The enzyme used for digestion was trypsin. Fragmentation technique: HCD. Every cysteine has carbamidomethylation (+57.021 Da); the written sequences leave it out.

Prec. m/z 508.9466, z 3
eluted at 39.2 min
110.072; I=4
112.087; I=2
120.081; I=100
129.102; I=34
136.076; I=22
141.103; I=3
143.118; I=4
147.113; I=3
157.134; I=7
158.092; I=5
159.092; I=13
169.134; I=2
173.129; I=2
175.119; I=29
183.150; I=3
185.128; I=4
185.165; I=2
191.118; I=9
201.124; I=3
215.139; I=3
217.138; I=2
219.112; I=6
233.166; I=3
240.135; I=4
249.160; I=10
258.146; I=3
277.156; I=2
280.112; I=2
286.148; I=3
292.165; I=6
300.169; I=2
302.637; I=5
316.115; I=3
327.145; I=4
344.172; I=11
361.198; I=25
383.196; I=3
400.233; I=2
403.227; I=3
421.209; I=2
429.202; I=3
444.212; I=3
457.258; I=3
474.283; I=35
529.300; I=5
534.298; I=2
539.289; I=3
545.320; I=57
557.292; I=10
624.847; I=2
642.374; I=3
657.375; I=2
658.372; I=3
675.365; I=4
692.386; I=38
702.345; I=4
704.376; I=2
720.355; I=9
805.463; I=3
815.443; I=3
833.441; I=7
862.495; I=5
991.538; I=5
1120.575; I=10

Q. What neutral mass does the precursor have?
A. With 1.00728 as the proton mass, (m/z − 1.00728) × 3 = 1523.818 Da.

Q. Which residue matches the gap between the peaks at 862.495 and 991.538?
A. The separation is 129.043, consistent with glutamate (E) at residue mass 129.043.

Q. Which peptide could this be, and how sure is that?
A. IYKEEGLFALWR (very strong, 99%)

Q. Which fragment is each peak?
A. 112.087 -> imm R-NH3; 120.081 -> imm F; 136.076 -> imm Y; 157.134 -> internal AL-CO; 158.092 -> y1-NH3; 159.092 -> imm W; 175.119 -> y1; 185.128 -> internal AL; 191.118 -> internal FA-CO; 219.112 -> internal FA; 240.135 -> internal KE-H2O; 249.160 -> a2; 258.146 -> internal KE; 277.156 -> b2; 292.165 -> internal YK; 300.169 -> internal LW; 316.115 -> internal EEG; 344.172 -> y2-NH3; 361.198 -> y2; 421.209 -> internal YKE; 429.202 -> internal EEGL; 444.212 -> internal KEEG; 457.258 -> y3-NH3; 474.283 -> y3; 534.298 -> b4; 545.320 -> y4; 624.847 -> y10 2+; 675.365 -> y5-NH3; 692.386 -> y5; 702.345 -> b6-H2O; 720.355 -> b6; 805.463 -> y6; 833.441 -> b7; 862.495 -> y7; 991.538 -> y8; 1120.575 -> y9

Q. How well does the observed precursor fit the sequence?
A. The calculated value is m/z 508.9452, and the resulting error is +2.8 ppm.

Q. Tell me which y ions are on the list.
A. y1, y2, y3, y4, y5, y6, y7, y8, y9 and y10.

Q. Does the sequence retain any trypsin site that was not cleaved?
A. 1 missed: after K3.

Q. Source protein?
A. Mitochondrial 2-oxoglutarate/malate carrier protein (EmuJ_000420300, A0A068XXP0), residues 163 to 174.